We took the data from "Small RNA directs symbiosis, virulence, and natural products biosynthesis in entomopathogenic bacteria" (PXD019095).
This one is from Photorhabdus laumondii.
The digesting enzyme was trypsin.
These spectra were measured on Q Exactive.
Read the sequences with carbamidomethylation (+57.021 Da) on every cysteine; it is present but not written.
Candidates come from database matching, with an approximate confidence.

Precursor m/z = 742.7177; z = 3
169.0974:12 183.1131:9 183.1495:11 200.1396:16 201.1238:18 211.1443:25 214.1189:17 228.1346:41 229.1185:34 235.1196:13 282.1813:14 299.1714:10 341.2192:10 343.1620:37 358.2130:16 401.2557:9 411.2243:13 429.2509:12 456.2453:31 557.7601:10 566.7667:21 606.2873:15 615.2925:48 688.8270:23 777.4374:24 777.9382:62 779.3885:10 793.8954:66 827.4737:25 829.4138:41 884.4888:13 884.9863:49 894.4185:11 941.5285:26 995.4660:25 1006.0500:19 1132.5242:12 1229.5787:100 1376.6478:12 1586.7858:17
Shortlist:
- IDINIAPLFPHTDVLMCTR, probability 98%
Error: -1.1 ppm | Explained intensity: 73% | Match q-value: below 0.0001 | Protein match: 3-hydroxy-5-phosphonooxypentane-2,4-dione thiolase (lsrF, Q7N2D6) | Taxon: Photorhabdus laumondii | Precursor neutral mass: 2225.131 Da
Identified fragments:
779.3885 y(6)
894.4185 y(7)
995.4660 y(8)
1132.5242 y(9)
566.7667 y(9)(2+)
1229.5787 y(10)
615.2925 y(10)(2+)
1376.6478 y(11)
688.8270 y(11)(2+)
1586.7858 y(13)
793.8954 y(13)(2+)
829.4138 y(14)(2+)
229.1185 b(2)
456.2453 b(4)
557.7601 y(9)-H2O(2+)
606.2873 y(10)-H2O(2+)
201.1238 a(2)
169.0974 internal-AP
183.1495 internal-PL-CO
200.1396 internal-IN-CO
211.1443 internal-PL
228.1346 internal-IN
235.1196 internal-PH
282.1813 internal-IAP
299.1714 internal-NIA
341.2192 internal-INI
343.1620 internal-DIN
358.2130 internal-PLF
429.2509 internal-APLF